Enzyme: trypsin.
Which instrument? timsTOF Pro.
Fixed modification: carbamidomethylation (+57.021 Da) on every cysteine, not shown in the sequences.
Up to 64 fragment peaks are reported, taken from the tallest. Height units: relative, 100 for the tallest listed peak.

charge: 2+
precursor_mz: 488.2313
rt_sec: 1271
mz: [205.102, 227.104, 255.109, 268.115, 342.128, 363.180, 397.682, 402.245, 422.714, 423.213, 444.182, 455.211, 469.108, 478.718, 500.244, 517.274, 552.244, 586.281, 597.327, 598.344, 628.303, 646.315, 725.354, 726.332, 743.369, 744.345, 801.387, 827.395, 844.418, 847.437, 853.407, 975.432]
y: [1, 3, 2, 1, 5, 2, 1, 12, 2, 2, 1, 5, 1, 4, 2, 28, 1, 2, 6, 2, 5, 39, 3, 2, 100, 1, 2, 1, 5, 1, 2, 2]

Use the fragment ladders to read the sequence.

Taking the precursor at m/z 488.2313 with its charge of 2+, we get a neutral mass of 974.448 Da.

y series, C-terminal residue first, counted from water plus a proton (19.018):
y? 402.245: +383.227 = a stretch that the mass alone does not identify
y? 517.274: +115.029 = D
y? 646.315: +129.041 = E
y? 743.369: +97.054 = P
y? 844.418: +101.049 = T
Step from the final y ion to the whole peptide (MH+): 131.04 = M

Putting the steps together: MTPED<383.227>. This is not a full sequence.

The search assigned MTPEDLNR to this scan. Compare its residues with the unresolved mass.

383.227 Da is LNR, whose residues add up to 383.228.
Peptide mass: 974.449 Da (calculated).

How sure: 99%
Assignments: 205.102: a2, 227.104: PE internal, 342.128: PED internal, 363.180: y6-H2O^2, 402.245: y3, 422.714: y7^2, 455.211: PEDL internal, 500.244: y4-NH3, 517.274: y4, 628.303: y5-H2O, 646.315: y5, 725.354: y6-H2O, 743.369: y6, 827.395: y7-NH3, 844.418: y7